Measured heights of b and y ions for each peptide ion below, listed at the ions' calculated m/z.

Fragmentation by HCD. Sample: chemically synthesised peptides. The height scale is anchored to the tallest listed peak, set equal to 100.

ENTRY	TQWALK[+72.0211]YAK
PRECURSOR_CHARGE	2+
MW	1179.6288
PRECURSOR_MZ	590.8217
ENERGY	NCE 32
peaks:
147.1128	24% [y1]
218.1499	11% [y2]
230.1135	66% [b2]
381.2133	28% [y3]
416.1928	12% [b3]
487.2299	6% [b4]
581.3293	17% [y4]
694.4134	30% [y5]
765.4505	42% [y6]
951.5298	100% [y7]

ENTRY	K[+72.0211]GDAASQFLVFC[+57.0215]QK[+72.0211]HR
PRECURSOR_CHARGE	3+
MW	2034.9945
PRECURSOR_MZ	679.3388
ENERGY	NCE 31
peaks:
175.1190	100% [y1]
258.1448	34% [b2]
312.1779	44% [y2]
365.6719	3% [b7²⁺]
373.1718	53% [b3]
444.2089	9% [b4]
495.7482	10% [b9²⁺]
515.2460	13% [b5]
523.7637	11% [y7²⁺]
640.3525	47% [y4]
730.3366	36% [b7]
800.3832	13% [y5]
877.4050	20% [b8]
918.4465	1% [y15²⁺]

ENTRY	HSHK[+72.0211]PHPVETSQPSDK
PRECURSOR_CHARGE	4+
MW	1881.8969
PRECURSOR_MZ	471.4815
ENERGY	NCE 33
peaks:
147.1128	11% [y1]
223.6159	10% [y4²⁺]
225.0982	32% [b2]
262.1397	24% [y2]
349.1718	34% [y3]
398.6961	41% [b6²⁺]
446.2245	100% [y4]
447.2225	21% [b7²⁺]
496.7567	16% [b8²⁺]
561.2780	30% [b9²⁺]
562.2732	14% [b4]
611.8018	18% [b10²⁺]
796.3849	22% [b6]

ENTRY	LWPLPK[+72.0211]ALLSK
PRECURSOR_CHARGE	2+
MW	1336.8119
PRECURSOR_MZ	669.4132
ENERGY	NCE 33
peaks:
147.1128	20% [y1]
234.1448	11% [y2]
300.1707	27% [b2]
414.7631	47% [y7²⁺]
519.8315	17% [y9²⁺]
531.3501	7% [y5]
828.5189	100% [y7]
1038.6558	64% [y9]

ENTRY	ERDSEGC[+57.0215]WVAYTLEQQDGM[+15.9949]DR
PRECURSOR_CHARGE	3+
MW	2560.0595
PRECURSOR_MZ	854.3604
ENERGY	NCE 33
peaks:
175.1190	55% [y1]
286.1510	10% [b2]
290.1459	25% [y2]
401.1779	12% [b3]
437.1813	6% [y3]
488.2100	8% [b4]
494.2028	70% [y4]
497.6984	5% [y8²⁺]
609.2297	59% [y5]
617.2526	19% [b5]
674.2740	24% [b6]
737.2883	57% [y6]
865.3469	66% [y7]
994.3895	100% [y8]
1107.4735	62% [y9]
1193.9812	10% [b20²⁺]
1208.5212	59% [y10]
1371.5845	25% [y11]
1442.6216	29% [y12]

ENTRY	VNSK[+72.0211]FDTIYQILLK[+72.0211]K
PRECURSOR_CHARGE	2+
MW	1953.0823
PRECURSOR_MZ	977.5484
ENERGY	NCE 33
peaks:
147.1128	16% [y1]
214.1186	43% [b2]
301.1506	18% [b3]
347.2289	62% [y2]
460.3130	40% [y3]
501.2667	10% [b4]
573.3970	42% [y4]
648.3351	5% [b5]
686.4811	23% [y5]
747.8956	6% [b12²⁺]
814.5397	9% [y6]
977.6030	32% [y7]
1090.6870	13% [y8]
1191.7347	13% [y9]
1306.7617	19% [y10]
1453.8301	25% [y11]
1494.7838	100% [b12]
1653.9462	4% [y12]

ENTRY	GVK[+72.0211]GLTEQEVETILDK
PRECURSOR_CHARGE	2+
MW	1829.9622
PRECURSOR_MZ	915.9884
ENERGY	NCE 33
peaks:
147.1128	29% [y1]
157.0972	14% [b2]
262.1397	32% [y2]
357.2133	61% [b3]
375.2238	45% [y3]
414.2347	27% [b4]
488.3079	24% [y4]
527.3188	15% [b5]
589.3555	31% [y5]
718.3981	35% [y6]
817.4666	32% [y7]
837.9434	8% [y14²⁺]
946.5092	27% [y8]
1074.5677	33% [y9]
1203.6104	38% [y10]
1304.6580	100% [y11]
1417.7421	22% [y12]
1456.7529	11% [b13]
1474.7635	85% [y13]

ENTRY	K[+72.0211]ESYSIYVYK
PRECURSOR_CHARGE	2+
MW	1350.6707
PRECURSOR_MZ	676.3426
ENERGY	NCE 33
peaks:
147.1128	32% [y1]
310.1761	74% [y2]
330.1660	54% [b2]
409.2445	37% [y3]
417.1980	39% [b3]
572.3079	44% [y4]
580.2613	5% [b4]
667.2933	3% [b5]
685.3920	9% [y5]
772.4240	31% [y6]
780.3774	5% [b6]
935.4873	21% [y7]
943.4407	2% [b7]
1022.5193	100% [y8]
1151.5619	33% [y9]